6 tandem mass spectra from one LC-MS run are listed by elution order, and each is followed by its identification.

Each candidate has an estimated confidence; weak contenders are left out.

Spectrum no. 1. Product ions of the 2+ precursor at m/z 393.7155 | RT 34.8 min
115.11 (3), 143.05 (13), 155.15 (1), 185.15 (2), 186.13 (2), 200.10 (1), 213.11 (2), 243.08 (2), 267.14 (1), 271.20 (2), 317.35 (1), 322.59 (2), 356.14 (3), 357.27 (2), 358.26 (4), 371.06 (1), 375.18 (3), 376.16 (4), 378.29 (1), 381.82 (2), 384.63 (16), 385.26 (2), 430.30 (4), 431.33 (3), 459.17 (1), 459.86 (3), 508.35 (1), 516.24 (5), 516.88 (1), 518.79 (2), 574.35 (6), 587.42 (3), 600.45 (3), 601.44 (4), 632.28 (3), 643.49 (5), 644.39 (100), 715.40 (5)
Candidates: {"AAGADFVK[Label:13C(6)15N(2)]": "99%"}
Modified residues: a heavy SILAC label on K8 | Elemental formula: C29[13C]6H55N7[15N]2O11 | Monoisotopic mass: 785.4163 Da | Error: +0.2 ppm | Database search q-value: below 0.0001
Marked peaks:
- 644.39: y6
- 384.63: parent-18(2+)
- 143.05: b2
- 516.24: y4
- 715.40: y7
- 632.28: b7
- 587.42: y5
- 115.11: a2
- 322.59: y6(2+)
- 155.15: y1

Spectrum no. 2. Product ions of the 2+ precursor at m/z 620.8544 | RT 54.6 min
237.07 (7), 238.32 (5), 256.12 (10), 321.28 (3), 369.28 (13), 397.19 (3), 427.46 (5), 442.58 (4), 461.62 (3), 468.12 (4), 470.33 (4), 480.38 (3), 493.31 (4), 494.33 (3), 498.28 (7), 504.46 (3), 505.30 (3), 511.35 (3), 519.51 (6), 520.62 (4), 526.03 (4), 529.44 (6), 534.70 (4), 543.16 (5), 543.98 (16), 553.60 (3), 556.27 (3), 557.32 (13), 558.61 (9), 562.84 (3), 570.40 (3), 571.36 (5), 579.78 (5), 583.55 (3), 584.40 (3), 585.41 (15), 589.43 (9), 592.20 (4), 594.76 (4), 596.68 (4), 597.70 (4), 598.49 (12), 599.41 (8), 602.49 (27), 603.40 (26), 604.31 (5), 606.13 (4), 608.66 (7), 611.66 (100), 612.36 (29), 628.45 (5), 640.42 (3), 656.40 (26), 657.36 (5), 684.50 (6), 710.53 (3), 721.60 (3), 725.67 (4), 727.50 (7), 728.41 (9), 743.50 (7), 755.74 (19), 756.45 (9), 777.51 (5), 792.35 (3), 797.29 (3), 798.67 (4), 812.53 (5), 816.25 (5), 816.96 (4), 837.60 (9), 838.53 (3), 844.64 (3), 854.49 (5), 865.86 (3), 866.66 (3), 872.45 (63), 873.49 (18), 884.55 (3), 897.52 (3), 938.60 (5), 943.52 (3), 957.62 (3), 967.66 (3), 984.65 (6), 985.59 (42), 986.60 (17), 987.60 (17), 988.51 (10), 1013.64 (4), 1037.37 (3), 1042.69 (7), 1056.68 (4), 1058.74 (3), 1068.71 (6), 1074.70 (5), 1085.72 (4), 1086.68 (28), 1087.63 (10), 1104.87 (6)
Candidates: {"R[Label:13C(6)15N(4)]NYLVSELTK[Label:13C(6)15N(2)]": "99%"}
Modified residues: a heavy SILAC label on R1 and a heavy SILAC label on K10 | Elemental formula: C42[13C]12H91N9[15N]6O17 | Monoisotopic mass: 1239.6942 Da | Error: +0.0 ppm | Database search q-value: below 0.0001
Marked peaks:
- 611.66: parent-18(2+)
- 872.45: b7
- 985.59: b8
- 1086.68: b9
- 656.40: b5
- 873.49: b7+i
- 986.60: b8+i
- 543.98: b9(2+)
- 585.41: y5
- 557.32: b4
- 369.28: y3
- 1087.63: b9+i
- 256.12: y2
- 743.50: b6
- 498.28: y4
- 684.50: y6
- 854.49: b7-18
- 657.36: b5+i
- 1074.70: y9
- 1056.68: y9-18
- 943.52: y8-17

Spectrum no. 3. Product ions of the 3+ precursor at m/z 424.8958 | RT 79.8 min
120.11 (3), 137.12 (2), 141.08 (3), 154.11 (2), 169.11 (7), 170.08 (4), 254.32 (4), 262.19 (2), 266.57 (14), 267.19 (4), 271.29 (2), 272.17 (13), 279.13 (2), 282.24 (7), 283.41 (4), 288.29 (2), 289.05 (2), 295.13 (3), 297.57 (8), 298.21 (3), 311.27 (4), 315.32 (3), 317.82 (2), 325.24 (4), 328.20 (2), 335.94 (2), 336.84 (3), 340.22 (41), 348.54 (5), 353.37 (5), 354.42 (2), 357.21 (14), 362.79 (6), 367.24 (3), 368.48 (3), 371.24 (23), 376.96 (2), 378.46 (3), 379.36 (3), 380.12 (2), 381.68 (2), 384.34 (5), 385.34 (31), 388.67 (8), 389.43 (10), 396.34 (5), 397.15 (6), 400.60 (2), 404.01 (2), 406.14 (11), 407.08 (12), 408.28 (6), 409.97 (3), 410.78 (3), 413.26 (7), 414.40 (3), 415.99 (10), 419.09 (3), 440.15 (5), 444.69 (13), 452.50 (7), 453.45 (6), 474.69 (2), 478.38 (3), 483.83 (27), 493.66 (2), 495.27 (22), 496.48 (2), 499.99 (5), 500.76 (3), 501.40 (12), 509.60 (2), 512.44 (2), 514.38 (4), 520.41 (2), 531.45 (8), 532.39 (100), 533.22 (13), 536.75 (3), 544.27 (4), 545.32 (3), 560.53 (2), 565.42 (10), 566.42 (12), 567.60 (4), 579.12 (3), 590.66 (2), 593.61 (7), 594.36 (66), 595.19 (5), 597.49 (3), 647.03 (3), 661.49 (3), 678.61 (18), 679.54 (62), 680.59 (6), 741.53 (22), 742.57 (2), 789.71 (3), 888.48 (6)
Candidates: {"K[Label:13C(6)15N(2)]DDQVFFLSR[Label:13C(6)15N(4)]": "99%"}
Modified residues: a heavy SILAC label on K1 and a heavy SILAC label on R10 | Elemental formula: C45[13C]12H87N9[15N]6O17 | Monoisotopic mass: 1271.6629 Da | Error: +2.1 ppm | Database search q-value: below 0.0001
Marked peaks:
- 532.39: y4
- 594.36: b5
- 679.54: y5
- 340.22: y5(2+)
- 385.34: y3
- 371.24: b6(2+)
- 741.53: b6
- 495.27: b4
- 533.22: y4+i
- 444.69: b7(2+) or y7-18(2+)
- 272.17: y2
- 501.40: b8(2+)
- 680.59: y5+i
- 888.48: b7
- 595.19: b5+i
- 514.38: y4-18
- 120.11: imm F
- 367.24: b3
- 742.57: b6+i

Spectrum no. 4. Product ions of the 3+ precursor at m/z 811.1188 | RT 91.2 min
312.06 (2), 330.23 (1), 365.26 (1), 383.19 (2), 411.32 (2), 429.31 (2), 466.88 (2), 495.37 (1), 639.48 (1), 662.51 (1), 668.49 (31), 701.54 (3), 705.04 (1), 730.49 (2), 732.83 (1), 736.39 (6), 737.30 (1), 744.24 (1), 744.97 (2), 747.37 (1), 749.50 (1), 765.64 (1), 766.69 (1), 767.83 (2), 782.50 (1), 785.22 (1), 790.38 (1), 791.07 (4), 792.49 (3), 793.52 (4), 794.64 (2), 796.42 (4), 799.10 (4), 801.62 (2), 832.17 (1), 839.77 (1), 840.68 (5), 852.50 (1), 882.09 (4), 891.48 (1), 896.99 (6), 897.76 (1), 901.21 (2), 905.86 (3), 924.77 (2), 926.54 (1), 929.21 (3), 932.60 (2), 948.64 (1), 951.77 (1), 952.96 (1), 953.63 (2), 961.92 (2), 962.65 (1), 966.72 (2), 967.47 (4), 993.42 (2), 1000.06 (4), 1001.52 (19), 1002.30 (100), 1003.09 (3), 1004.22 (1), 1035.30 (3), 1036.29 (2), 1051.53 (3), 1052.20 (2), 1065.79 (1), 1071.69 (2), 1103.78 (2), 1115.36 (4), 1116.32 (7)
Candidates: {"EAEVPIIVAVNK[Label:13C(6)15N(2)]IDK[Label:13C(6)15N(2)]PTSNPDR[Label:13C(6)15N(4)]": "90%"}
Modified residues: a heavy SILAC label on K12, a heavy SILAC label on K15 and a heavy SILAC label on R22 | Elemental formula: C87[13C]18H177N21[15N]8O35 | Monoisotopic mass: 2430.3329 Da | Error: +0.7 ppm | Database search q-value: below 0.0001
Marked peaks:
- 1002.30: y18(2+)
- 668.49: y18(3+)
- 1116.32: y20(2+)
- 896.99: y16(2+)
- 840.68: y15(2+)
- 791.07: y14(2+)
- 796.42: y7
- 1051.53: y19(2+)
- 701.54: y19(3+)
- 932.60: y8

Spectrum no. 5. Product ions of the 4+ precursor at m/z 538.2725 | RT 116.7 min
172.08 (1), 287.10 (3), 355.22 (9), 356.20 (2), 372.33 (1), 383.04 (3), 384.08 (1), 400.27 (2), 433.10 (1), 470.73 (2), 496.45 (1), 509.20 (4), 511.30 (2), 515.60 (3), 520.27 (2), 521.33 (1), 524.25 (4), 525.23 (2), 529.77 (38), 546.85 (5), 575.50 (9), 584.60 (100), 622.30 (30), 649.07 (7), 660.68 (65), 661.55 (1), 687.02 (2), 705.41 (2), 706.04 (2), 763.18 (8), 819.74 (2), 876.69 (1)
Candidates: {"GNDILIDLFGADHHGYINR[Label:13C(6)15N(4)]": "99%"}
Modified residues: a heavy SILAC label on R19 | Elemental formula: C89[13C]6H142N24[15N]4O29 | Monoisotopic mass: 2149.0580 Da | Error: +1.3 ppm | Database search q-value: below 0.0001
Marked peaks:
- 584.60: y15(3+)
- 660.68: y17(3+)
- 529.77: b10(2+)
- 622.30: y16(3+)
- 575.50: y4 or y10(2+)
- 763.18: y13(2+)
- 649.07: y11(2+)
- 509.20: y13(3+)
- 287.10: b3
- 511.30: y8(2+)
- 400.27: b4
- 470.73: y12(3+)
- 705.41: y12(2+)

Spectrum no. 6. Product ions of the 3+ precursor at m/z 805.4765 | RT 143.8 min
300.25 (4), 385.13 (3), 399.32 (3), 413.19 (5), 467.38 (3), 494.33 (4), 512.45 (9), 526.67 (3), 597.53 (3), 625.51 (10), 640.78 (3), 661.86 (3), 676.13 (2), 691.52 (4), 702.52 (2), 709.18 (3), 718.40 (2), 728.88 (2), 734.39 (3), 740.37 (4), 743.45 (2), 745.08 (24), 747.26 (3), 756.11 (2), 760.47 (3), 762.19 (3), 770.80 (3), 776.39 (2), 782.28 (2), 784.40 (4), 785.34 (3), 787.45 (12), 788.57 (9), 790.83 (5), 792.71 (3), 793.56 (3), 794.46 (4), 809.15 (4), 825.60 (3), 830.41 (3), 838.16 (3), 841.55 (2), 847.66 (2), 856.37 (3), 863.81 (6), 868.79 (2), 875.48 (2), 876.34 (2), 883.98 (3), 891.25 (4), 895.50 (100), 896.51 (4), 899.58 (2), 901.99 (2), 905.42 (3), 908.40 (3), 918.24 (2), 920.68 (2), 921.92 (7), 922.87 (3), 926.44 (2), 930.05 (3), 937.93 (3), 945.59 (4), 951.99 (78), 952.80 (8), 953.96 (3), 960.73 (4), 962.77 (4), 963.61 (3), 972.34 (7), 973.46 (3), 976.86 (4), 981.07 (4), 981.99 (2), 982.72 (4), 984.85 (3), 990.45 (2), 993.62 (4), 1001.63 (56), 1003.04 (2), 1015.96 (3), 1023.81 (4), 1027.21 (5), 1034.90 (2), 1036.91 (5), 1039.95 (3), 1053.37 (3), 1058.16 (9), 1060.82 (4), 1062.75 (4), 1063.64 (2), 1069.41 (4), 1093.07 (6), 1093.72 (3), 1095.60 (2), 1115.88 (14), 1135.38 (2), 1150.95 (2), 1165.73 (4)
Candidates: {"LADIVLWDPIFFGVK[Label:13C(6)15N(2)]PELVVK[Label:13C(6)15N(2)]": "90%"}
Modified residues: a heavy SILAC label on K15 and a heavy SILAC label on K21 | Elemental formula: C107[13C]12H184N20[15N]4O28 | Monoisotopic mass: 2413.3996 Da | Error: +3.3 ppm | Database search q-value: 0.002
Marked peaks:
- 895.50: y15(2+)
- 951.99: y16(2+)
- 1001.63: y17(2+)
- 745.08: y13(2+)
- 1115.88: y19(2+)
- 625.51: b6
- 512.45: b5
- 1058.16: y18(2+)
- 300.25: b3

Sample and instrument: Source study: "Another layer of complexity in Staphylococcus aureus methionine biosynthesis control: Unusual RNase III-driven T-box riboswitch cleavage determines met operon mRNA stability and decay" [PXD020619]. Species of origin: Staphylococcus aureus subsp. aureus str. Newman. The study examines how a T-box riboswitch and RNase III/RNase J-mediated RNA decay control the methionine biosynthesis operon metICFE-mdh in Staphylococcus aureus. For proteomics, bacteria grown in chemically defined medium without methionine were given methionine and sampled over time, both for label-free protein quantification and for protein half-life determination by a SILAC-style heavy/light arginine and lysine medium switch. Protein digestion was performed with trypsin. Ions fragmented via CID. Fragment tolerance: 0.5 m/z.